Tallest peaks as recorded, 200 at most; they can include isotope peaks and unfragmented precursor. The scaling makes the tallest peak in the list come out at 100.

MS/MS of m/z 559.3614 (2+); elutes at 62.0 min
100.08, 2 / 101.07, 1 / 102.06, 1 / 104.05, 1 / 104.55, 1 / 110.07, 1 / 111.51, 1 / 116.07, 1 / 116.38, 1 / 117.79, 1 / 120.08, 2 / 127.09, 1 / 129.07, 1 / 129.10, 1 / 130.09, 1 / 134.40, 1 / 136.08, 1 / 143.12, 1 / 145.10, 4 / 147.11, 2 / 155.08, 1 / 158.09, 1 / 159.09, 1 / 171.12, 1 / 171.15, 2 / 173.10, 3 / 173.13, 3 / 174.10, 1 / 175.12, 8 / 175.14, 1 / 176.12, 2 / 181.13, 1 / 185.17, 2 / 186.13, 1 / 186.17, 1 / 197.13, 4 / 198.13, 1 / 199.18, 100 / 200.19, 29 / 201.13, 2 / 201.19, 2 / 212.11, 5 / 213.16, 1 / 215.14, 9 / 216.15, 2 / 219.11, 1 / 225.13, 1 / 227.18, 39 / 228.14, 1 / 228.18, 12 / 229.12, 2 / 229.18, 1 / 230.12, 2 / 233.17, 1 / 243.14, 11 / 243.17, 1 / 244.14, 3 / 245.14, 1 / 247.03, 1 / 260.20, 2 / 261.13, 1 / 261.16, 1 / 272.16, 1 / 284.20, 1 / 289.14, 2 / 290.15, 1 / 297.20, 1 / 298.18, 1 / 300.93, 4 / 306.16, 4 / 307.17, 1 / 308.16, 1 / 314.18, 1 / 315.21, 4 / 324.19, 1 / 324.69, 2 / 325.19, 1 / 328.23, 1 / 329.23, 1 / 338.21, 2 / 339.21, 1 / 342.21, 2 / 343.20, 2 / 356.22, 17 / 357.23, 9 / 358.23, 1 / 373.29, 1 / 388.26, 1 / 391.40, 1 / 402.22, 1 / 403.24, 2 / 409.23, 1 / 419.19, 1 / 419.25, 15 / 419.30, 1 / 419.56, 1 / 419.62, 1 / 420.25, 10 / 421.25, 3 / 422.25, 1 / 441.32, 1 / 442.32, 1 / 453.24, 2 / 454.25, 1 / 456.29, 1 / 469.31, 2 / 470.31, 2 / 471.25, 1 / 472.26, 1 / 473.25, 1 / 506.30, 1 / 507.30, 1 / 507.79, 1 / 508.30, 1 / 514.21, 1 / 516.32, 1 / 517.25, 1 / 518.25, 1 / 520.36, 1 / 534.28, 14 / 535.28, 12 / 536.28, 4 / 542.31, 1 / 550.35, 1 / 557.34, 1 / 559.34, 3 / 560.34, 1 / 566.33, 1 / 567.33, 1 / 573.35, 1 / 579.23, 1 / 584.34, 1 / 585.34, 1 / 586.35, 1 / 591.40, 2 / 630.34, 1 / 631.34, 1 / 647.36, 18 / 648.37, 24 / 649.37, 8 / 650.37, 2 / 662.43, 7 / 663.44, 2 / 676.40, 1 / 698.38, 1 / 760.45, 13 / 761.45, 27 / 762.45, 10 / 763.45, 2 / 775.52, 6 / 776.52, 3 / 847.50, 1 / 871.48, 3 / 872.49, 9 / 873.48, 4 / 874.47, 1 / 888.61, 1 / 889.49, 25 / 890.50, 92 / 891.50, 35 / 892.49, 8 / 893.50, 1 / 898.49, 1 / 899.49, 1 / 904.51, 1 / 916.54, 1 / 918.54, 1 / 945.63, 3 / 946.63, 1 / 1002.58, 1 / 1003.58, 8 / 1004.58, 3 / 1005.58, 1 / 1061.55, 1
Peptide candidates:
#1 ATGLIAAFLIK - 0.90
Mods: none; Precursor mass error: +15.7 ppm; Bonds covered: 9 of 10; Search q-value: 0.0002
Marked peaks:
147.11 y1+
260.20 y2+
373.29 y3+
520.36 y4+
591.40 y5+
662.43 y6+
775.52 y7+
388.26 y7++
888.61 y8+
945.63 y9+
173.10 b2+
230.12 b3+
343.20 b4+
456.29 b5+
129.10 y1-H2O+
130.09 y1-NH3+
155.08 b2-H2O+
212.11 b3-H2O+
145.10 a2+
315.21 a4+
550.35 p-H2O++
120.08 F immonium
174.10 b2+ 13C
663.44 y6+ 13C
776.52 y7+ 13C
946.63 y9+ 13C

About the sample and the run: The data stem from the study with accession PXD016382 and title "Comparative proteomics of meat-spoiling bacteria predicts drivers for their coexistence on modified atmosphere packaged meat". Experimental condition: material: bacterial cells; medium: meat simulation medium; time: exponential growth phase. Cleavage enzyme: trypsin. Spectra were recorded on Q Exactive HF-X using HCD fragmentation.